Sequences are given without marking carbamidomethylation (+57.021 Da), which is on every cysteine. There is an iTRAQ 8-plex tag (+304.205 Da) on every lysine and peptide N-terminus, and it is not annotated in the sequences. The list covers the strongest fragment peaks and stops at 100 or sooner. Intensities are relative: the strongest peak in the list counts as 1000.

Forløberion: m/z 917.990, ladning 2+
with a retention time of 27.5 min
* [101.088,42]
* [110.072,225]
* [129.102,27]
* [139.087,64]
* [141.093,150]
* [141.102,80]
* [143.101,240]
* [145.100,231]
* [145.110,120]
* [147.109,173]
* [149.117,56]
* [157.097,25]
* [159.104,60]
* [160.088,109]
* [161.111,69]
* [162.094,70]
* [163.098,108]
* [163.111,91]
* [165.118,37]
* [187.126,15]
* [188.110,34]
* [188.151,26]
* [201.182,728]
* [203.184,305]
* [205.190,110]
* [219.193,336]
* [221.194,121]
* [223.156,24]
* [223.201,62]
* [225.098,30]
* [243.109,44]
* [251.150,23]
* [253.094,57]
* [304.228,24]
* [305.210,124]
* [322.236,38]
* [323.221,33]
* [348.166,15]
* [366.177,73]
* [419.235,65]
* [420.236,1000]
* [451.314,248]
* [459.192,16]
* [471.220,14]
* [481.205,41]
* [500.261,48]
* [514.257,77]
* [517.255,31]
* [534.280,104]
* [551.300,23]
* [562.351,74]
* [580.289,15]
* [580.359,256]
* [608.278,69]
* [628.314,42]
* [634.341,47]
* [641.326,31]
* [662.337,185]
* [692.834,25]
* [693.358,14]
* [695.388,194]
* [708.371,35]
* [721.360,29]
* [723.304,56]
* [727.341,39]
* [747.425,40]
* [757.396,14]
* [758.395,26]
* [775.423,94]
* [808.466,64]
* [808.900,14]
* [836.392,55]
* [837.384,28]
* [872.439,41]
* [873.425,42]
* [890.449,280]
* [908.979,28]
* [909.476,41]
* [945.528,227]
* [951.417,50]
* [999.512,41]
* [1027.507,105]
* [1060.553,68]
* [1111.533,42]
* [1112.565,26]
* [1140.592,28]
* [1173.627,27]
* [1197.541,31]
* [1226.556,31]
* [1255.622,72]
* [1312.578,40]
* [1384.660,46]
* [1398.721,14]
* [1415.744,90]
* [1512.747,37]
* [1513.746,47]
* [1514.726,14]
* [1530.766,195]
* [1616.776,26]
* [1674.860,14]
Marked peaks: y(1)+ +K at 451.314, y(2)+ +E at 580.359, y(3)+ +D at 695.388, y(4)+ +I at 808.466, y(5)+ +H at 945.528, y(6)+ +D at 1060.553, y(7)+ +I at 1173.627, y(9)+ +NQ at 1415.744, y(9)++ at 708.371, b(1)+ +N[Deamidated] at 420.236, b(2)+ +N at 534.280, b(3)+ +Q at 662.337, b(4)+ +I at 775.423, b(5)+ +D at 890.449, b(6)+ +H at 1027.507, b(6)++ at 514.257, b(7)+ +I at 1140.592, b(8)+ +D at 1255.622, b(8)++ at 628.314, b(9)+ +E at 1384.660, b(9)++ at 692.834, y(2)-H2O+ at 562.351, y(9)-NH3+ at 1398.721, b(2)-NH3+ at 517.255, b(4)-NH3+ at 758.395, b(5)-H2O+ at 872.439, b(5)-NH3+ at 873.425, a(3)+ at 634.341, a(4)+ at 747.425, a(6)+ at 999.512, precursor-H2O++ at 908.979, precursor-NH3++ at 909.476, internal HI-CO at 223.156, internal DH-CO at 225.098, internal NQ at 243.109, internal HI at 251.150, internal DH at 253.094, internal IDH at 366.177, internal NQID at 471.220, internal DHID at 481.205, imm(H) at 110.072, cleaved tag at 305.210
Shortlist:
1. N[Deamidated]NQIDHIDEK - 0.99
Modified residues: deamidation on N1
Theoretical neutral mass: 1833.9682 Da
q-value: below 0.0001
Protein match: Lumican (LUM, P51884)
Taxon: Homo sapiens

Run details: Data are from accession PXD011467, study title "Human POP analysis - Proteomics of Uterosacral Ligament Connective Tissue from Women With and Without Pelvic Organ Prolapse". The sample was taken from Homo sapiens. Sample details: material: uterosacral ligament connective tissue. Cleaved with trypsin. Acquisition was done on Q Exactive.